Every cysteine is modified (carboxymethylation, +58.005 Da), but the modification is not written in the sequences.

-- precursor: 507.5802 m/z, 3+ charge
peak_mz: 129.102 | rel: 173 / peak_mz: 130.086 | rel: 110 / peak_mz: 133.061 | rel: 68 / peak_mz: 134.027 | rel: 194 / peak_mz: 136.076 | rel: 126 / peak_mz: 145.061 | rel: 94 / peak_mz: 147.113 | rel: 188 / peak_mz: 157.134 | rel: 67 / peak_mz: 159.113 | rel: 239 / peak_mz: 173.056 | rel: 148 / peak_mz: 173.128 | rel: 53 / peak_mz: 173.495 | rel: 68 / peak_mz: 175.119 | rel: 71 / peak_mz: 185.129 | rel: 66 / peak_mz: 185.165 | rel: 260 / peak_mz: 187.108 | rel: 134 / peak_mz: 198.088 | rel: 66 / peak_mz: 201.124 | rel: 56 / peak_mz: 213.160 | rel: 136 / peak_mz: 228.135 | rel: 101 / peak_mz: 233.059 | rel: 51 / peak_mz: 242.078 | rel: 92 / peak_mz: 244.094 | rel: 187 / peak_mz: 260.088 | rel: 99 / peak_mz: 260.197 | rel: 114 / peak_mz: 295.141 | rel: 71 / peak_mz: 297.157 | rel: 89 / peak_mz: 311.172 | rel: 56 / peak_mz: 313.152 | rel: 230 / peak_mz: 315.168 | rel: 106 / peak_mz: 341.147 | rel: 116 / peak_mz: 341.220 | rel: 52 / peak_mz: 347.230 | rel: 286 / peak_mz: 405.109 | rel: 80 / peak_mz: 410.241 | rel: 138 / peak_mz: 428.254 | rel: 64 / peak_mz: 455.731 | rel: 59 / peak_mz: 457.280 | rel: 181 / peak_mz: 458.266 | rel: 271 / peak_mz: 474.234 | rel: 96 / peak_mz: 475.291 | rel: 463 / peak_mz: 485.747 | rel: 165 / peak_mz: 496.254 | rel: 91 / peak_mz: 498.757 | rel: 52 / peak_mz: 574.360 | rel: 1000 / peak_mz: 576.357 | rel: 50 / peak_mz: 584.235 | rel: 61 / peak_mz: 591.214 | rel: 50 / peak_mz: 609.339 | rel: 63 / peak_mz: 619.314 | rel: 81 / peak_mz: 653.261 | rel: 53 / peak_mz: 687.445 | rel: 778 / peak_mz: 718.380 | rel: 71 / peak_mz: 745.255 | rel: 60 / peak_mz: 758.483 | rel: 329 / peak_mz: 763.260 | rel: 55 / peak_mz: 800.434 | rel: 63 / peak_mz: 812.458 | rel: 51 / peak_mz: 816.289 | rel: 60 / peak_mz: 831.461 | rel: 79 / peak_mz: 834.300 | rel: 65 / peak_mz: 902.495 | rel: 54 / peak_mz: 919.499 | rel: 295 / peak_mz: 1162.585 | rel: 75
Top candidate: GDSVDQCALVQSIK
Certainty: 99%
Not ruled out: n/a
PTMs: only the fixed ones; Precursor mass error: -0.0 ppm; Backbone bonds with an ion: 11 of 13; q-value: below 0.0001
What each peak is: 129.10 (y1-H2O), 130.09 (y1-NH3), 145.06 (a2), 147.11 (y1), 157.13 (internal AL-CO), 159.11 (internal SV-CO), 173.06 (b2), 173.13 (internal SI-CO), 185.13 (internal AL), 185.17 (internal LV-CO), 187.11 (internal SV), 201.12 (internal SI), 213.16 (internal LV), 228.14 (internal VQ), 233.06 (internal CA), 242.08 (b3-H2O), 244.09 (internal DQ), 260.09 (b3), 260.20 (y2), 297.16 (internal VQS-H2O), 315.17 (internal VQS), 341.15 (b4-H2O), 341.22 (internal LVQ), 347.23 (y3), 405.11 (internal DQC), 428.25 (internal LVQS), 457.28 (y4-H2O), 458.27 (y4-NH3), 475.29 (y4), 574.36 (y5), 584.24 (b6-H2O), 687.45 (y6), 745.26 (b7-H2O), 758.48 (y7), 763.26 (b7), 816.29 (b8-H2O), 834.30 (b8), 919.50 (y8), 1162.59 (y10)

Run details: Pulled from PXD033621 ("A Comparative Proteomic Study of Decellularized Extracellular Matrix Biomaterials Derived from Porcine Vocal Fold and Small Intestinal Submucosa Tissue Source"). The analysed material came from Sus scrofa. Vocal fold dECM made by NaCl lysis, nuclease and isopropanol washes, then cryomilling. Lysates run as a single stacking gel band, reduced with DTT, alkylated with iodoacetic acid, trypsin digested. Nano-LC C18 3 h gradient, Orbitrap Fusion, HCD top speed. Cleaved with trypsin. Spectra were acquired on Orbitrap Fusion.